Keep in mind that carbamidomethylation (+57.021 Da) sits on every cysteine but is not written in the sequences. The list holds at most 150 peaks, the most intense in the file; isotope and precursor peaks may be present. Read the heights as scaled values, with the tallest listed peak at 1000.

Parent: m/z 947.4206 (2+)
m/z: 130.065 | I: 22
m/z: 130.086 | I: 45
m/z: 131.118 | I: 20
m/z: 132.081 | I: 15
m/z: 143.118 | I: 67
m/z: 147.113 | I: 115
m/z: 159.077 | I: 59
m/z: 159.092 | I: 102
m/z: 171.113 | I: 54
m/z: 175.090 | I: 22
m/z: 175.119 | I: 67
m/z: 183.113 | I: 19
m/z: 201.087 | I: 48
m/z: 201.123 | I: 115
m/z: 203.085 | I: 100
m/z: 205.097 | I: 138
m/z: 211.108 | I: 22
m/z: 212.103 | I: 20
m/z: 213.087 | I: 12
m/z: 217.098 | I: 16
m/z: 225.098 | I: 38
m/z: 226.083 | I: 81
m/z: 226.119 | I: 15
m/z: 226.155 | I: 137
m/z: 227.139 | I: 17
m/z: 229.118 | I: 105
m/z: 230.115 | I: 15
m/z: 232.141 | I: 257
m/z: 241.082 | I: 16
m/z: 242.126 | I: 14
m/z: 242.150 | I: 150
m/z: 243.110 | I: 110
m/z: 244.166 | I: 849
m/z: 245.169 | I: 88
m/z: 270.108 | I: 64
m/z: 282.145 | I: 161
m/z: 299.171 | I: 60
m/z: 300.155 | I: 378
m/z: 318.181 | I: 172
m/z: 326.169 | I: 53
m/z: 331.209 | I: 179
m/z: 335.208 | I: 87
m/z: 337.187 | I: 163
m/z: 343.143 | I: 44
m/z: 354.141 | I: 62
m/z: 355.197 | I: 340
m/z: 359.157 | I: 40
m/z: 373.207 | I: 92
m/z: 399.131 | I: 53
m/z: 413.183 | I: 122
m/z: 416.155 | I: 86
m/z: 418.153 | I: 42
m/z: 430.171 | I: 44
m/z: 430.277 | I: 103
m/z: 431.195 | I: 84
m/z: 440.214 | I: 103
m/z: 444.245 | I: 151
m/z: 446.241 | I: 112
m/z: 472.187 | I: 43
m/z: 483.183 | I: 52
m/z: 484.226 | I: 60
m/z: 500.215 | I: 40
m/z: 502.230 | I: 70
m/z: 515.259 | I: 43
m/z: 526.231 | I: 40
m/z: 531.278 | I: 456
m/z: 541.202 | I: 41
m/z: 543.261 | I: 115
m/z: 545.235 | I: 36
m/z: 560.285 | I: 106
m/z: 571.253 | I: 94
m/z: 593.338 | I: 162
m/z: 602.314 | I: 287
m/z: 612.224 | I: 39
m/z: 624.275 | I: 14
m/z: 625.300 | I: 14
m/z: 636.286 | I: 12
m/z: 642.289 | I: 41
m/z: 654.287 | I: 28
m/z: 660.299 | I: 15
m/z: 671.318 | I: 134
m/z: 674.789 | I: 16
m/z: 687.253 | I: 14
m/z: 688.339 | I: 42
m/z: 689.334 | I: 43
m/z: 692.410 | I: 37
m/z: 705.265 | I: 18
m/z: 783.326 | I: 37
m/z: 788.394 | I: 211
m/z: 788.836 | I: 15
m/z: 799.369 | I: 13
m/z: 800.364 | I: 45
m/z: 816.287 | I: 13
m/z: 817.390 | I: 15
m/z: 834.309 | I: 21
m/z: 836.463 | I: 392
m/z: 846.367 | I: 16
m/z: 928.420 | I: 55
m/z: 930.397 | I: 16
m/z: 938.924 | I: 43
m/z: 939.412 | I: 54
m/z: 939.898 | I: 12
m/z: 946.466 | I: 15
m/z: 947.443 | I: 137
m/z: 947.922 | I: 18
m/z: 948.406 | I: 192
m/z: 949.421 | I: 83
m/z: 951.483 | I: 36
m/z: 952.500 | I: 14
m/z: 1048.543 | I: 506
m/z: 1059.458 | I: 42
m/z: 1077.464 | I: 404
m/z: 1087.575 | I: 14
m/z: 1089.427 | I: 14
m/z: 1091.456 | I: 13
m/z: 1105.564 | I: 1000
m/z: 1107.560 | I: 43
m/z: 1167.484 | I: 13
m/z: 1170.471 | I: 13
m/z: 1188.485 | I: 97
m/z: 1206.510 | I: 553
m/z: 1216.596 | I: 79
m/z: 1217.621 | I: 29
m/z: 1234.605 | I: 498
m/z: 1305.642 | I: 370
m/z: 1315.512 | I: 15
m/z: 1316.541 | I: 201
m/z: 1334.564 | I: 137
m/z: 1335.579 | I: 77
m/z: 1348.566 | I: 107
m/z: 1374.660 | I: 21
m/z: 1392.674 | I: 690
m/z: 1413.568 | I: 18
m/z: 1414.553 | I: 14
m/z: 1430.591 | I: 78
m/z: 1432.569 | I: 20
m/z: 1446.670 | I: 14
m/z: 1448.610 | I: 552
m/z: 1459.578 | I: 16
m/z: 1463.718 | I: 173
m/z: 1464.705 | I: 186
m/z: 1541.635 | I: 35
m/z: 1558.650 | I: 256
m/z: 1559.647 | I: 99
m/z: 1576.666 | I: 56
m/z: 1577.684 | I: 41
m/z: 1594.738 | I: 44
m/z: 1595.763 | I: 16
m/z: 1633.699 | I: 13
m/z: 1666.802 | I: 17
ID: FGIQNQEECWASAEPK
Estimated probability: 0.99
Chemical formula: C82H120N22O28S; Share of listed intensity explained: 43%; Bonds covered: 13 of 15; Specificity: one end was not made by the enzyme; Order not fixed by the main ion series: F1-G2, E8-C9
Marked peaks: 130.086 y1-NH3; 143.118 int GI-CO; 147.113 y1; 159.077 int AS; 159.092 immonium W; 171.113 int GI; 201.087 int AE; 205.097 b2; 212.103 int ASA-H2O; 226.155 y2-H2O; 227.139 y2-NH3; 230.115 int ASA; 242.150 int IQ; 243.110 int QN; 244.166 y2; 245.169 y2 isotope; 299.171 int GIQ; 318.181 b3; 355.197 y3-H2O; 359.157 int ASAE; 373.207 y3; 418.153 int CWA; 444.245 y4; 446.241 b4; 531.278 y5; 543.261 b5-NH3; 560.285 b5; 602.314 y6; 671.318 b6-NH3; 688.339 b6; 788.394 y7; 788.836 y13^2; 799.369 b7-H2O; 800.364 b7-NH3; 817.390 b7; 928.420 b8-H2O; 1059.458 y9-H2O; 1077.464 y9; 1089.427 b9-NH3; 1206.510 y10; 1334.564 y11; 1335.579 y11 isotope; 1430.591 y12-H2O; 1448.610 y12; 1558.650 y13-H2O; 1559.647 y13-H2O isotope; 1576.666 y13

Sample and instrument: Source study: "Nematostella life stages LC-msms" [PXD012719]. The sample analysed here came from Nematostella vectensis. Digestion: trypsin. The mass spectrometer used for acquisition was Q Exactive. Multiply charged fragments may be listed at their singly charged m/z, since the data were charge-deconvoluted.